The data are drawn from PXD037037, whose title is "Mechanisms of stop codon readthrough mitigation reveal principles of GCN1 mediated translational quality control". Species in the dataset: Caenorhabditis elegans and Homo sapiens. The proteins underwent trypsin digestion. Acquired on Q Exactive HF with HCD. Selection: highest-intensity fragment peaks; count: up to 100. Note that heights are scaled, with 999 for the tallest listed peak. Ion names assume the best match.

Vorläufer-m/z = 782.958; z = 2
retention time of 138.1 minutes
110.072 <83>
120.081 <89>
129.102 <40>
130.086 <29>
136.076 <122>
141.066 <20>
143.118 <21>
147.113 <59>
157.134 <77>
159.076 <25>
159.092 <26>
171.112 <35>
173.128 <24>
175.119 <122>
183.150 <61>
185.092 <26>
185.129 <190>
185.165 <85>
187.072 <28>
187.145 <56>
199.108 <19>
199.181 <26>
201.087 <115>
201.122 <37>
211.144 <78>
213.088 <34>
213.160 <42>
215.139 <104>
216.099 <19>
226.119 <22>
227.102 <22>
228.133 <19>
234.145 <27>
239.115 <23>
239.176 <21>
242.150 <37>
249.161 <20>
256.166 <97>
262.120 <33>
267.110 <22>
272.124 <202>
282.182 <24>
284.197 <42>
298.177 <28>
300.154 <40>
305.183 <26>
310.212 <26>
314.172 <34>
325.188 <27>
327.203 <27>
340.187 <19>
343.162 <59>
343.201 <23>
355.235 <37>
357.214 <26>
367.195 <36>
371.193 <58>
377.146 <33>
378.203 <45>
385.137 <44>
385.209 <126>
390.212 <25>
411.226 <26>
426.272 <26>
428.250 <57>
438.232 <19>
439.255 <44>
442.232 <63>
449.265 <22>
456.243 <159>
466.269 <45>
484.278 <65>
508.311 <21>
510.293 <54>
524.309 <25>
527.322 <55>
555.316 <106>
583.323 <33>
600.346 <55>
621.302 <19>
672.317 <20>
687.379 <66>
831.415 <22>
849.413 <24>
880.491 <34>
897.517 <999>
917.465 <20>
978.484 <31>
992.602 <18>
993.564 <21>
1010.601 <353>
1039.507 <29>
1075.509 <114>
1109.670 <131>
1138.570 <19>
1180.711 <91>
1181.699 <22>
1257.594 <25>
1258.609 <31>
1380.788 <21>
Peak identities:
| m/z | ion |
|---|---|
| 143.12 | internal-AV-CO |
| 157.13 | a2 |
| 171.11 | internal-AV |
| 173.13 | internal-IS-CO |
| 175.12 | y1 |
| 183.15 | internal-LP-CO |
| 185.09 | internal-SP |
| 185.13 | b2 |
| 185.17 | internal-VL-CO |
| 201.09 | internal-AE |
| 201.12 | internal-IS |
| 211.14 | internal-LP |
| 213.16 | internal-VL |
| 216.10 | internal-SQ |
| 256.17 | b3 |
| 272.12 | internal-AEA |
| 284.20 | internal-AVL |
| 298.18 | internal-PIS |
| 300.15 | internal-EAV |
| 310.21 | internal-VLP |
| 314.17 | internal-LAE |
| 357.21 | a4 |
| 367.20 | b4-H2O |
| 371.19 | internal-AEAV |
| 385.21 | b4 |
| 390.21 | y3 |
| 428.25 | a5 |
| 438.23 | b5-H2O |
| 449.27 | y8++ |
| 456.24 | b5 |
| 508.31 | internal-PISPI |
| 527.32 | a6 |
| 555.32 | b6 |
| 583.32 | y5-NH3 |
| 600.35 | y5 |
| 687.38 | y6 |
| 880.49 | y8-NH3 |
| 897.52 | y8 |
| 1010.60 | y9 |
| 1109.67 | y10 |
| 1180.71 | y11 |
| 1380.79 | y13 |
Likeliest peptide: ALAEAVLPISPISQR
Estimated probability: 99%
Competing matches: n/a
Modified residues: none | Molecular formula: C70H121N19O21 | Theoretical neutral mass: 1563.8984 Da | Intensity explained: 65% | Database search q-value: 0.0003 | From protein: Low-density lipoprotein receptor-related protein (lrp-1, Q04833) | Location: 737-751 | Taxon: Caenorhabditis elegans | Measured neutral mass: 1563.901 Da | Order not shown by the fragments: A1-L2, P8-I9, P11-I12, S13-Q14
Looks chimeric with: TLYLPEEVSFPDR, charge 2, m/z 783.40; its peaks: b2 215.14, b3 378.20, y5 621.30, y7 849.41, y9 1075.51